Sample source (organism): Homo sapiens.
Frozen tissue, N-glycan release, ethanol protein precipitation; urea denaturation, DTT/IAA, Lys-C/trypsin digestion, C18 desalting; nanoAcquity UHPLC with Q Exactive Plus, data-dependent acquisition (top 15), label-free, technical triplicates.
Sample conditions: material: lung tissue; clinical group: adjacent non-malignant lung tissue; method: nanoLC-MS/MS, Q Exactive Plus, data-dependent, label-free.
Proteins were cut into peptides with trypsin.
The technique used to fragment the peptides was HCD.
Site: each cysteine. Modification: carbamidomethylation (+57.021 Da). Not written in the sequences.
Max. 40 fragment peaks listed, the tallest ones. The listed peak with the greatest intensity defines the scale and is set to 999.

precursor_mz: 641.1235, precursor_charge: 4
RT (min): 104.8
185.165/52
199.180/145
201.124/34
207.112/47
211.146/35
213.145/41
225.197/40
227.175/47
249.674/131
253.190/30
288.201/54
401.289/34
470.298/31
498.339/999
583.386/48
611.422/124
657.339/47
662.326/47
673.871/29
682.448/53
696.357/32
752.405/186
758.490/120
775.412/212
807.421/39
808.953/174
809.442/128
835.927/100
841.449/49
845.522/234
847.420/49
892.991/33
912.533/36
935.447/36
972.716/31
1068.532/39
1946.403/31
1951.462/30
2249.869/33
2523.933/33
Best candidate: LLKDIVTESNKFDLVSFIPLLR as its M+1 isotope
Estimated probability: 90%
Modifications: none; Elemental formula: C120H198N28O33; Calculated monoisotopic mass: 2559.4676 Da; Share of listed intensity explained: 68%; Bond coverage: 13 of 21; Source protein: Protein VAC14 homolog (VAC14, Q08AM6); Protein's organism: Homo sapiens; Precursor neutral mass: 2560.465 Da (M+1 peak); Order taken from the database: K3-D4, T7-E8, S9-D13, L21-R22
Matched peaks: 199.18 a2; 201.12 internal VT; 211.15 internal IP; 227.18 b2; 249.67 y4^2+; 288.20 y2; 401.29 y3; 470.30 b4; 498.34 y4; 583.39 b5; 611.42 y5; 682.45 b6; 752.41 b13^2+; 758.49 y6; 808.95 b14^2+; 845.52 y7; 892.99 b16-18^2+; 912.53 b8